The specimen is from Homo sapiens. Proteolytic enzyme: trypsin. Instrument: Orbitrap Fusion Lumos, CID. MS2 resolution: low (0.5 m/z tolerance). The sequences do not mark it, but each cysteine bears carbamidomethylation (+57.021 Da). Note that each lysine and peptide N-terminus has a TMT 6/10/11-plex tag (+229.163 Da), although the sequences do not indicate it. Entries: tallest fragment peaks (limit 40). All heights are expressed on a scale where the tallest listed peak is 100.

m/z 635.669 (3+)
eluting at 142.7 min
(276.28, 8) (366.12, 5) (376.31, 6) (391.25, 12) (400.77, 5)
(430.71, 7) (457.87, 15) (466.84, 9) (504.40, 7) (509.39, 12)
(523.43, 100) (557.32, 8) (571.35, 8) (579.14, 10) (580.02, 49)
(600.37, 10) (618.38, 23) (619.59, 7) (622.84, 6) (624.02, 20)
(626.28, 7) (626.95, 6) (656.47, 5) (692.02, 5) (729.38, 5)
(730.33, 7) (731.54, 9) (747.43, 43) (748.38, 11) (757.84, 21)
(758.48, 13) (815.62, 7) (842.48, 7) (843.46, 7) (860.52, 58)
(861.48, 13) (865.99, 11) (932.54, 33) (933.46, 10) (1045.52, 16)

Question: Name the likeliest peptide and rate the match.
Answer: IAADMSNIIENLDTR
Reliability: 99%

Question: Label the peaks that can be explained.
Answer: 276.28 y2; 391.25 y3; 430.71 y7^2+; 457.87 b7-H2O^2+; 466.84 b7^2+; 504.40 y4; 523.43 b8^2+; 580.02 b9^2+; 600.37 b4; 618.38 y5; 729.38 y6-H2O; 730.33 y6-NH3; 731.54 b5; 747.43 y6; 748.38 y6 13C; 757.84 b12^2+; 815.62 b13^2+; 842.48 y7-H2O; 843.46 y7-NH3; 860.52 y7; 861.48 y7 13C; 865.99 b14^2+; 932.54 b7; 933.46 b7 13C; 1045.52 b8

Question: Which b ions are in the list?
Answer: b4, b5, b7, b8, b9, b12, b13 and b14.

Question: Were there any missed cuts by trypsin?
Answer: Missed cleavages: none.

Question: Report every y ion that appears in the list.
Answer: y2, y3, y4, y5, y6 and y7.

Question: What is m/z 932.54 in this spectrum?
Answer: You are looking at b7 at m/z 932.54, which corresponds to the first 7 residues (IAADMSN), charge 1+.